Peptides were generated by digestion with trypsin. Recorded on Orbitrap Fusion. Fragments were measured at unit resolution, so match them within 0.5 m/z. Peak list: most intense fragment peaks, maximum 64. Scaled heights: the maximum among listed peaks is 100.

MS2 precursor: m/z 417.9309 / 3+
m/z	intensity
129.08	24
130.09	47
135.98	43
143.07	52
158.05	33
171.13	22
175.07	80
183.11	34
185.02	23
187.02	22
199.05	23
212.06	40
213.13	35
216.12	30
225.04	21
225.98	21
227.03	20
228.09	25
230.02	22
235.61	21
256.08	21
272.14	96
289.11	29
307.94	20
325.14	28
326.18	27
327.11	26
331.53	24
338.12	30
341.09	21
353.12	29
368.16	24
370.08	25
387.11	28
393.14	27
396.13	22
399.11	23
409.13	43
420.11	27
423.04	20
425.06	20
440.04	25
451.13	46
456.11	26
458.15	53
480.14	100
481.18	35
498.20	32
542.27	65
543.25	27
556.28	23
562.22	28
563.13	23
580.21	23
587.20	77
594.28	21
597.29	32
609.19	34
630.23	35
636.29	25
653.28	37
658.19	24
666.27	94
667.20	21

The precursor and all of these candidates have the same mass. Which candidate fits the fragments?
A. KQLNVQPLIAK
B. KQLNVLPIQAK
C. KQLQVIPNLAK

Option: C; peptide: KQLQVIPNLAK. Matched b and y ions per candidate: 5 for A, 6 for B and 8 for C.

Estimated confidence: 98%
Fragment ions: 129.08 (y1-H2O+ or b2++); 272.14 (y5++); 353.12 (b3-NH3+); 370.08 (b3+); 498.20 (b4+ or y9++); 542.27 (y5+); 543.25 (y5+ isotope); 562.22 (y10++); 597.29 (b5+)